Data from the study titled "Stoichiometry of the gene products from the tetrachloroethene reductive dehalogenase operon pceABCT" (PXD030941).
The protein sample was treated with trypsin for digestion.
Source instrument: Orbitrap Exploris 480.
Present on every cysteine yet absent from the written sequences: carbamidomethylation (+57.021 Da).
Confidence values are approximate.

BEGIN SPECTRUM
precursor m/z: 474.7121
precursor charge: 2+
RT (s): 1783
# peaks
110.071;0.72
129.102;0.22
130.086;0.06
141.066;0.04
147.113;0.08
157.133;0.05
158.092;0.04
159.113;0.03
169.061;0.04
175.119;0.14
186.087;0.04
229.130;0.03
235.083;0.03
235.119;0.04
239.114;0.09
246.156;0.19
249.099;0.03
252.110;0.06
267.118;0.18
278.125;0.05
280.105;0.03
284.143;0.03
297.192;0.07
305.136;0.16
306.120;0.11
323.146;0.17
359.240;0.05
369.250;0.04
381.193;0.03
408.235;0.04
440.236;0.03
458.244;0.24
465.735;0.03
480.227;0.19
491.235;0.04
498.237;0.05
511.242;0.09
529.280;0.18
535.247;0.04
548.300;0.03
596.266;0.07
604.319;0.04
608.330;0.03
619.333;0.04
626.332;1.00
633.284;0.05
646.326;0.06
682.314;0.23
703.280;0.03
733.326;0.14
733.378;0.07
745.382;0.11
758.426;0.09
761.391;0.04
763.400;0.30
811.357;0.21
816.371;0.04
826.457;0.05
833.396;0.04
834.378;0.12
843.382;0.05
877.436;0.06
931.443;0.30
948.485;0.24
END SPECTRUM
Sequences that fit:
#1 HEFSSDAR - 99%
PTMs: none; Chemical formula: C39H57N13O15; Bonds covered: 5 of 7; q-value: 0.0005; Neutral mass: 947.410 Da
Assigned peaks:
110.071,imm H
158.092,y1-NH3
175.119,y1
229.130,y2-NH3
239.114,a2
246.156,y2
249.099,b2-H2O
535.247,y5
682.314,y6
811.357,y7